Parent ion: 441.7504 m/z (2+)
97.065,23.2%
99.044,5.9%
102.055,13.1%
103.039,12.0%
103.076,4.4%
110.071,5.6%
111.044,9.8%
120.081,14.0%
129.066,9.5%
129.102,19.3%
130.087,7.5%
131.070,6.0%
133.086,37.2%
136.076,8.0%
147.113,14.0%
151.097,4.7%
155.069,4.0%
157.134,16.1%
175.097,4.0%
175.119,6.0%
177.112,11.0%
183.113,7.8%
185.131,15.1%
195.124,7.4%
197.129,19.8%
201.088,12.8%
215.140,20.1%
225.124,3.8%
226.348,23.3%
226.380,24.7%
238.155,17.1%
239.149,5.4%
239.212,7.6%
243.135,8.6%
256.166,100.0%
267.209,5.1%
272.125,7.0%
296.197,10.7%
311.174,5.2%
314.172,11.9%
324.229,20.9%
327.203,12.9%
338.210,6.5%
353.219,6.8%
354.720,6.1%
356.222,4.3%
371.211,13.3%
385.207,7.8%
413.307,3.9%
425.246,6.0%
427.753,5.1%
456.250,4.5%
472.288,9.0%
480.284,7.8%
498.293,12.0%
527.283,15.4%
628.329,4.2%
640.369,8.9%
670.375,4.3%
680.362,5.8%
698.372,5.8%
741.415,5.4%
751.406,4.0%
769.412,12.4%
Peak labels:
147.113,y1
456.250,y4
640.369,y6
769.412,y7
385.207,y7++
243.135,b2
314.172,b3
129.102,y1-H2O
130.087,y1-NH3
751.406,y7-H2O
225.124,b2-H2O
215.140,a2
102.055,imm. E
Possible identities: {"IEALPPDK": 0.90}
Intensity explained: 18%
Observed mass: 881.486 Da
Order not fixed by the main ion series: P5-D7

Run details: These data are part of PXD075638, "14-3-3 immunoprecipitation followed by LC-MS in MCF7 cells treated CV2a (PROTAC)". Taxonomy: Homo sapiens. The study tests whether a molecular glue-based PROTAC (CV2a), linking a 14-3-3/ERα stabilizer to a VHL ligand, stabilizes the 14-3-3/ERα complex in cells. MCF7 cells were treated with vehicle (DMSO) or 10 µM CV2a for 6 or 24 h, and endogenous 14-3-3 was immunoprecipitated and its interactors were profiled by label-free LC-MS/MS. Conditions of this sample: strain: MCF7; material: cells; extract: pan-14-3-3 immunoprecipitation. Proteolytic enzyme: trypsin. Fragment spectra were generated by HCD and measured on Orbitrap Exploris 480.